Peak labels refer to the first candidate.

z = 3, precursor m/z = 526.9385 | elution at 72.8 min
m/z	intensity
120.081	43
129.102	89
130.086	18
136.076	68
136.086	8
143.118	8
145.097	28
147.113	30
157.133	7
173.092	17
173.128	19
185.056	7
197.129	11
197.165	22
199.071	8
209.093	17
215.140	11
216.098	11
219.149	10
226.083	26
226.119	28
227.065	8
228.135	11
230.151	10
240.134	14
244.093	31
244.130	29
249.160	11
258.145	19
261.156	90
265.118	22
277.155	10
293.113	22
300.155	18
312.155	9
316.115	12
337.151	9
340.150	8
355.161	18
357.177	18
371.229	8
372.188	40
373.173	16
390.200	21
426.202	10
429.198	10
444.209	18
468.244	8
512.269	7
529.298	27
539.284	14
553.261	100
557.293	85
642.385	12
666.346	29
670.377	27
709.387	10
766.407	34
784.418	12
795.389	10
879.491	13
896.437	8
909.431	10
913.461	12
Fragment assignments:
- y1, 147.113
- y2, 261.156
- y3, 390.200
- y4, 553.261
- y5, 666.346
- y6, 795.389
- y7, 909.431
- b2, 258.145
- b3, 373.173
- b4, 444.209
- b5, 557.293
- b6, 670.377
- b7, 784.418
- b8, 913.461
- y1-H2O, 129.102
- y1-NH3, 130.086
- y2-NH3, 244.130
- y3-H2O, 372.188
- b2-H2O, 240.134
- b3-H2O, 355.161
- b4-H2O, 426.202
- b5-H2O, 539.284
- b7-H2O, 766.407
- b8-NH3, 896.437
- a2, 230.151
- a5, 529.298
- a6, 642.385
- internal NE-CO, 216.098
- internal NE-H2O, 226.083
- internal LN, 228.135
- internal NE, 244.093
- internal IY-CO, 249.160
- internal YE-CO, 265.118
- internal IY, 277.155
- internal YE, 293.113
- internal DAL, 300.155
- internal EDA, 316.115
- internal LNE, 357.177
- internal EDAL, 429.198
- immonium Y, 136.076
Suggested sequence: KEDALLNEIYENK (confidence 0.98)
Mods: none; Chemical formula: C69H111N17O25; Theoretical neutral mass: 1577.7937 Da; Mass error: -0.0 ppm; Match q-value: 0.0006; Observed mass: 1577.794 Da; Order not fixed by the main ion series: K1-E2

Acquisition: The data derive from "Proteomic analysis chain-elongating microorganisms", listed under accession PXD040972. Cell pellets lysed by bead beating in TEAB/NaDOC/B-PER, TCA precipitation, reduction, alkylation, trypsin digestion, HLB SPE; nanoLC C18 (EASY-nLC 1200) with Q Exactive Plus Orbitrap, DDA top 10, label-free quantification. Recorded for this sample: organism: Clostridium kluyveri-dominated enrichment culture; material: cell pellet; medium: mineral medium. The enzyme used for digestion was trypsin. The experiment used HCD for fragmentation.